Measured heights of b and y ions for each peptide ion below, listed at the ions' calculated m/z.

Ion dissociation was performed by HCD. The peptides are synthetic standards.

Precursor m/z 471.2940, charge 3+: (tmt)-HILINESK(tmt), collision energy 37
(819.477,6) <y5>,
(706.393,34) <y4>,
(593.397,64) <b3>,
(592.350,23) <y3>,
(480.313,100) <b2>,
(475.287,1) <b6++>,
(463.308,52) <y2>,
(410.766,2) <b5++>,
(376.276,30) <y1>,
(367.229,82) <b1>,
(353.744,2) <b4++>,
(297.202,11) <b3++>,
(240.660,9) <b2++>,
(232.158,2) <y2++>,
(184.118,2) <b1++>

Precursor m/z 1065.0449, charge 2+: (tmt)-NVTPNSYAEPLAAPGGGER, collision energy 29
(1785.877,12) <y18>,
(1686.808,29) <y17>,
(1585.760,93) <y16>,
(1557.811,20) <b13>,
(1488.708,6) <y15>,
(1486.774,12) <b12>,
(1415.737,4) <b11>,
(1374.665,11) <y14>,
(1287.633,10) <y13>,
(1205.600,50) <b9>,
(1124.569,13) <y12>,
(1076.557,13) <b8>,
(1053.532,15) <y11>,
(1005.520,11) <b7>,
(924.490,72) <y10>,
(842.457,7) <b6>,
(827.437,2) <y9>,
(793.384,2) <y16++>,
(755.425,7) <b5>,
(714.353,11) <y8>,
(644.320,2) <y13++>,
(643.316,18) <y7>,
(572.279,46) <y6>,
(544.329,100) <b3>,
(475.226,2) <y5>,
(443.282,55) <b2>,
(344.213,35) <b1>,
(304.162,1) <y2>,
(175.119,12) <y1>

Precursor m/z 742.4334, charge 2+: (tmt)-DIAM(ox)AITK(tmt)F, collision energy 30
(1139.670,12) <y8>,
(1026.586,17) <y7>,
(961.523,6) <b7>,
(955.548,9) <y6>,
(860.475,15) <b6>,
(808.513,29) <y5>,
(747.391,22) <b5>,
(737.476,29) <y4>,
(676.354,20) <b4>,
(659.894,93) <b8++>,
(624.392,54) <y3>,
(529.318,52) <b3>,
(523.344,33) <y2>,
(458.281,62) <b2>,
(345.197,100) <b1>

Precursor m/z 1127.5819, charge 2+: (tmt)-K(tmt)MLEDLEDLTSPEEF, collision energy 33
(1646.907,2) <b10>,
(1545.860,3) <b9>,
(1432.776,11) <b8>,
(1317.749,5) <b7>,
(1188.706,4) <b6>,
(1075.622,15) <b5>,
(980.521,2) <b13++>,
(960.595,6) <b4>,
(867.473,5) <b11++>,
(831.553,5) <b3>,
(823.957,11) <b10++>,
(773.434,25) <b9++>,
(718.469,6) <b2>,
(716.892,100) <b8++>,
(659.378,16) <b7++>,
(608.256,11) <y5>,
(587.428,12) <b1>,
(521.224,53) <y4>,
(424.171,3) <y3>,
(295.129,7) <y2>,
(166.086,11) <y1>

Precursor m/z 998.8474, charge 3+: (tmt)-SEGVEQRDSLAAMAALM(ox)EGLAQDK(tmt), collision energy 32
(1310.133,8) <b23++>,
(1249.666,8) <y9>,
(1188.590,8) <b21++>,
(1153.072,8) <b20++>,
(1136.582,17) <y8>,
(1096.530,8) <b19++>,
(1068.019,25) <b18++>,
(1003.498,17) <b17++>,
(989.547,33) <y7>,
(929.980,50) <b16++>,
(873.438,67) <b15++>,
(860.504,50) <y6>,
(837.920,50) <b14++>,
(803.482,8) <y5>,
(802.401,33) <b13++>,
(736.881,25) <b12++>,
(731.377,17) <b5>,
(701.362,8) <b11++>,
(690.398,50) <y4>,
(619.361,33) <y3>,
(565.786,25) <b8++>,
(491.303,25) <y2>,
(446.245,8) <b2>,
(376.276,100) <y1>

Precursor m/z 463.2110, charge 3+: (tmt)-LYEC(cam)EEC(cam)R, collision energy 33
(882.308,20) <y6>,
(753.265,41) <y5>,
(635.360,21) <b3>,
(593.235,51) <y4>,
(506.318,100) <b2>,
(464.192,37) <y3>,
(377.136,8) <y5++>,
(335.150,32) <y2>,
(175.119,26) <y1>

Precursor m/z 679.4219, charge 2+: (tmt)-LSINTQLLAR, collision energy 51
(1015.589,2) <y9>,
(928.557,1) <y8>,
(886.520,9) <b6>,
(815.473,3) <y7>,
(758.461,16) <b5>,
(701.430,3) <y6>,
(657.413,65) <b4>,
(600.383,4) <y5>,
(543.370,46) <b3>,
(472.324,8) <y4>,
(430.286,100) <b2>,
(359.240,7) <y3>,
(343.254,54) <b1>,
(246.156,15) <y2>,
(175.119,82) <y1>

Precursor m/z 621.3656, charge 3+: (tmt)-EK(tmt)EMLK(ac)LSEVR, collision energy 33
(1146.619,2) <y9>,
(1089.638,2) <b5>,
(976.554,2) <b4>,
(886.536,5) <y7>,
(794.955,27) <b9++>,
(773.452,7) <y6>,
(752.442,6) <y10++>,
(730.433,11) <b8++>,
(686.917,18) <b7++>,
(630.375,48) <b6++>,
(603.346,11) <y5>,
(545.323,16) <b5++>,
(490.262,9) <y4>,
(488.781,15) <b4++>,
(423.260,21) <b3++>,
(359.213,7) <b1>,
(358.739,6) <b2++>,
(274.187,100) <y2>,
(175.119,36) <y1>

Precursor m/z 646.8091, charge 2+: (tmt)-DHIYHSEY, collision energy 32
(948.421,3) <y7>,
(895.462,11) <b5>,
(811.362,1) <y6>,
(758.403,100) <b4>,
(698.278,6) <y5>,
(595.340,67) <b3>,
(556.272,30) <b7++>,
(535.215,21) <y4>,
(491.751,33) <b6++>,
(482.256,40) <b2>,
(448.235,34) <b5++>,
(398.156,3) <y3>,
(379.705,5) <b4++>,
(345.197,14) <b1>,
(182.081,4) <y1>

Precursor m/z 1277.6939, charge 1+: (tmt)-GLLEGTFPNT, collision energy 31
(1158.636,12) <b9>,
(1044.593,3) <b8>,
(947.540,67) <b7>,
(800.472,100) <b6>,
(699.424,38) <b5>,
(642.402,60) <b4>,
(513.360,37) <b3>,
(478.230,5) <y4>,
(400.276,34) <b2>,
(331.161,14) <y3>,
(287.192,9) <b1>,
(234.108,1) <y2>

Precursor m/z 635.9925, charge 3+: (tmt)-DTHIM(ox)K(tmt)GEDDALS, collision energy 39
(844.422,6) <b11++>,
(843.423,2) <b5>,
(808.903,22) <b10++>,
(751.390,3) <b9++>,
(696.388,11) <b4>,
(693.876,2) <b8++>,
(629.355,2) <b7++>,
(600.844,2) <b6++>,
(583.304,100) <b3>,
(446.245,38) <b2>,
(422.215,11) <b5++>,
(348.698,26) <b4++>,
(345.197,62) <b1>,
(292.156,75) <b3++>,
(219.134,11) <y2>,
(110.071,25) <imm H>,
(106.050,8) <y1>

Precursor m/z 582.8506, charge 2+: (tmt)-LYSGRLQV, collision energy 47
(822.447,17) <y7>,
(659.383,14) <y6>,
(650.371,36) <b4>,
(593.350,38) <b3>,
(572.352,8) <y5>,
(515.330,3) <y4>,
(506.318,62) <b2>,
(403.740,28) <b5++>,
(359.229,4) <y3>,
(343.254,100) <b1>,
(246.145,11) <y2>,
(118.086,10) <y1>

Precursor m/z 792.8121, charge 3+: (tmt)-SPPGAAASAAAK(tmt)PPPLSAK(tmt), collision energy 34
(1438.842,5) <b12>,
(1295.845,1) <y8>,
(1081.584,5) <b11>,
(1030.617,19) <y18++>,
(1010.547,5) <b10>,
(982.091,4) <y17++>,
(938.587,64) <y7>,
(933.564,1) <y16++>,
(922.046,2) <b16++>,
(869.535,2) <y14++>,
(868.473,2) <b8>,
(841.534,17) <y6>,
(834.016,2) <y13++>,
(798.498,2) <y12++>,
(781.441,3) <b7>,
(768.451,7) <b13++>,
(754.982,3) <y11++>,
(744.482,11) <y5>,
(719.925,100) <b12++>,
(710.403,2) <b6>,
(683.945,5) <y9++>,
(648.426,9) <y8++>,
(647.429,2) <y4>,
(639.366,3) <b5>,
(534.345,5) <y3>,
(469.797,23) <y7++>,
(447.313,3) <y2>,
(421.271,10) <y6++>,
(376.276,6) <y1>,
(372.744,3) <y5++>,
(317.202,27) <b1>

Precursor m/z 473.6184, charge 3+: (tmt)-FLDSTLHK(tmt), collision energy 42
(906.513,2) <b6>,
(793.429,17) <b5>,
(727.466,1) <y4>,
(692.382,31) <b4>,
(626.419,6) <y3>,
(605.350,67) <b3>,
(513.335,54) <y2>,
(490.323,24) <b2>,
(407.753,1) <y5++>,
(377.239,28) <b1>,
(376.276,100) <y1>,
(313.713,3) <y3++>,
(257.171,61) <y2++>